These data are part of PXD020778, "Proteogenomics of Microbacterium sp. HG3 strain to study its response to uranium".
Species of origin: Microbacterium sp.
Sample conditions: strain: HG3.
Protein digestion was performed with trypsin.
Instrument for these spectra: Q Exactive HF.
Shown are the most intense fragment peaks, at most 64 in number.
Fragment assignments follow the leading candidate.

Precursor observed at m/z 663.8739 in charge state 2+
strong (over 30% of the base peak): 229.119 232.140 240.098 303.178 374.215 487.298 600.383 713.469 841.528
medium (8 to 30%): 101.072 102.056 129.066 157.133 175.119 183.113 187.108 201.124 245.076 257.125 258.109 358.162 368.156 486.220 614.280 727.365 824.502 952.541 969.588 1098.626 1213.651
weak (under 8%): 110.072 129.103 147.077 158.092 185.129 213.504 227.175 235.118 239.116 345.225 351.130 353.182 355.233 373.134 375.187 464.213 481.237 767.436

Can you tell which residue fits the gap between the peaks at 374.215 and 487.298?
Spacing 113.083 -> leucine or isoleucine (L/I), residue mass 113.084.

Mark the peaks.
y1 +R = 175.119 | y2 +G = 232.140 | y3 +A = 303.178 | y4 +A = 374.215 | y5 +L = 487.298 | y6 +L = 600.383 | y7 +L = 713.469 | y8 +Q = 841.528 | y9 +Q = 969.588 | y10 +E = 1098.626 | y11 +D = 1213.651 | b2 +LD = 229.119 | b3 +E = 358.162 | b4 +Q = 486.220 | b5 +Q = 614.280 | b6 +L = 727.365 | y1-NH3 = 158.092 | y8-NH3 = 824.502 | a2 = 201.124 | internal AG = 129.066 | internal LA-CO = 157.133 | internal LA = 185.129 | internal LL = 227.175 | internal EQ-H2O = 240.098 | internal DE = 245.076 | internal QQ = 257.125 | internal EQ = 258.109 | internal QLL = 355.233 | internal DEQ = 373.134 | imm. Q = 101.072 | imm. E = 102.056

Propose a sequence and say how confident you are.
LDEQQLLLAAGR (confidence 99%)

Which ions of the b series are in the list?
b2, b3, b4, b5 and b6.

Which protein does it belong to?
Flagellar export chaperone FlgN (flgN, A0AAJ5VCZ5, Microbacterium maritypicum), residues 24 to 35; the same sequence is also encoded elsewhere (other genes: 1).

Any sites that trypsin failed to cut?
None were missed.

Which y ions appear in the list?
y1, y2, y3, y4, y5, y6, y7, y8, y9, y10 and y11.